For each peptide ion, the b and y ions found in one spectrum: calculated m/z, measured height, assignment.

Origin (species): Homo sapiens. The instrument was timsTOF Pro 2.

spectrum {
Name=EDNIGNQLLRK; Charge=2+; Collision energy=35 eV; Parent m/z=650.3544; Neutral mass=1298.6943
359.120: 523 [b3] / 416.298: 449 [y3] / 529.225: 476 [b5] / 657.441: 292 [y5] / 771.484: 326 [y6] / 828.505: 299 [y7] /
884.411: 353 [b8] / 941.589: 61 [y8] / 997.495: 999 [b9] / 1055.632: 401 [y9] / 1153.596: 625 [b10]
}

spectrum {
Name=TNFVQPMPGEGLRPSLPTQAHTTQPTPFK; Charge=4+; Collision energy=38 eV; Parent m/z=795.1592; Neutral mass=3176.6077
216.098: 795 [b2] / 363.166: 999 [b3] / 391.234: 500 [y3] / 462.235: 459 [b4] / 589.334: 764 [y5] / 590.293: 999 [b5] /
687.346: 989 [b6] / 727.375: 907 [y13 2+] / 783.917: 846 [y14 2+] / 818.387: 744 [b7] / 818.441: 571 [y7] / 827.433: 571 [y15 2+] /
919.488: 520 [y8] / 1056.547: 500 [y9] / 1127.584: 428 [y10] / 1180.594: 683 [b22 2+] / 1180.621: 489 [y22 2+] / 1246.142: 459 [y23 2+] /
1294.668: 336 [y24 2+] / 1295.148: 856 [b24 2+]
}

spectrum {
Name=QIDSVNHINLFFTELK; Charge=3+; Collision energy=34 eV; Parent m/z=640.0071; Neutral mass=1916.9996
260.197: 679 [y2] / 490.287: 609 [y4] / 511.257: 659 [b9 2+] / 631.351: 879 [y10 2+] / 637.356: 529 [y5] / 688.372: 789 [y11 2+] /
737.906: 609 [y12 2+] / 781.422: 519 [y13 2+] / 784.424: 270 [y6] / 838.936: 330 [y14 2+] / 886.454: 999 [b15 2+] / 895.478: 430 [y15 2+] /
897.508: 609 [y7] / 1011.551: 639 [y8] / 1124.635: 490 [y9] / 1261.694: 559 [y10]
}

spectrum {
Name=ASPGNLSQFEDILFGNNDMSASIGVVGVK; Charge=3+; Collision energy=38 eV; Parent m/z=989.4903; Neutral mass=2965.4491
303.203: 999 [y3] / 313.151: 756 [b4] / 402.271: 525 [y4] / 540.278: 717 [b6] / 558.361: 717 [y6] / 627.310: 935 [b7] /
695.853: 551 [y14 2+] / 755.368: 653 [b8] / 758.477: 922 [y8] / 797.898: 397 [y16 2+] / 829.514: 307 [y9] / 854.440: 909 [y17 2+] /
902.437: 640 [b9] / 916.546: 640 [y10] / 1047.587: 602 [y11] / 1106.551: 141 [y21 2+] / 1146.506: 627 [b11] / 1214.097: 333 [y23 2+] /
1259.590: 307 [b12] / 1276.657: 128 [y13] / 1372.674: 640 [b13] / 1447.721: 500 [y15] / 1448.213: 256 [y28 2+] / 1519.743: 435 [b14]
}

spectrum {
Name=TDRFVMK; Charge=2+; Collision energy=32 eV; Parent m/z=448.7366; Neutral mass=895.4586
217.082: 543 [b2] / 278.153: 411 [y2] / 373.183: 742 [b3] / 520.251: 823 [b4] / 524.290: 786 [y4] / 619.320: 999 [b5] /
680.391: 455 [y5] / 750.360: 220 [b6] / 795.418: 433 [y6]
}

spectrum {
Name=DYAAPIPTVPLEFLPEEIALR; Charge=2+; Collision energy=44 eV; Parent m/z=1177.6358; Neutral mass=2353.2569
350.135: 463 [b3] / 359.240: 474 [y3] / 421.172: 824 [b4] / 518.225: 443 [b5] / 631.309: 999 [b6] / 827.462: 525 [y7] /
829.409: 598 [b8] / 928.477: 237 [b9] / 1087.615: 505 [y9] / 1267.657: 206 [b12] / 1426.794: 278 [y12] / 1527.809: 443 [b14]
}